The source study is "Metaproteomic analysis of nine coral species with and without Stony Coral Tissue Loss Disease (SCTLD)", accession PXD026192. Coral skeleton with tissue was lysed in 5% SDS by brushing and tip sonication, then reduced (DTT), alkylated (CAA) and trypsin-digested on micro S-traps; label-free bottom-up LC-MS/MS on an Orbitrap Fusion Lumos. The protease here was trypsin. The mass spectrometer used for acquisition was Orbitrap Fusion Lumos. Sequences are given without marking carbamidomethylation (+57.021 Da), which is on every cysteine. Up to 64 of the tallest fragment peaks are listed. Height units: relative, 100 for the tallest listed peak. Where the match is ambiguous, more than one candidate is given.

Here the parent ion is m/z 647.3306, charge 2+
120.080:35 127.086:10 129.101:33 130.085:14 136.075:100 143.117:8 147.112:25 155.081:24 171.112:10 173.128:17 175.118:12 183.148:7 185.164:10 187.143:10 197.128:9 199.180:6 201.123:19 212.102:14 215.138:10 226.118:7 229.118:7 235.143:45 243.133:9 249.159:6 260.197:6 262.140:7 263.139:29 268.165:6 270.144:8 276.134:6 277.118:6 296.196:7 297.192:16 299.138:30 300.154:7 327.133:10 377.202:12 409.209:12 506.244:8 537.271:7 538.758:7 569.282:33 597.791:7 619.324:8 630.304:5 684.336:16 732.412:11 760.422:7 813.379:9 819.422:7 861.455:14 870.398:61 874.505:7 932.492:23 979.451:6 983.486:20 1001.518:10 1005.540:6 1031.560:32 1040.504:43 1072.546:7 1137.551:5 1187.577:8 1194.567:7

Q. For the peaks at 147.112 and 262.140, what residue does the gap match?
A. Observed difference: 115.028. Matching residue: aspartate (D). Residue mass: 115.027.

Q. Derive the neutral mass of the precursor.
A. (m/z − 1.00728) × 2 = 1292.647 Da.

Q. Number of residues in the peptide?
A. Residues: 12.

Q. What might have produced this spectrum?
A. VGPGLGEFQFDK 0.99

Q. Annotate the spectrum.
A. y1+ +K at 147.112, y2+ +D at 262.140, y3+ +F at 409.209, y4+ +Q at 537.271, y5+ +F at 684.336, y6+ +E at 813.379, y7+ +G at 870.398, y8+ +L at 983.486, y9+ +G at 1040.504, y10+ +P at 1137.551, y10++ at 569.282, y11+ +G at 1194.567, y11++ at 597.791, y1-NH3+ at 130.085, a2+ at 129.101, internal GPG at 212.102, internal PGL at 268.165, internal LGE at 300.154, imm. F at 120.080

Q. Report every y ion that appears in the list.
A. y1, y2, y3, y4, y5, y6, y7, y8, y9, y10 and y11.

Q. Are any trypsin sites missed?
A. There are none.

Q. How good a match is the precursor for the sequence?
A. The deviation from the calculated m/z of 647.3273 is +5.1 ppm.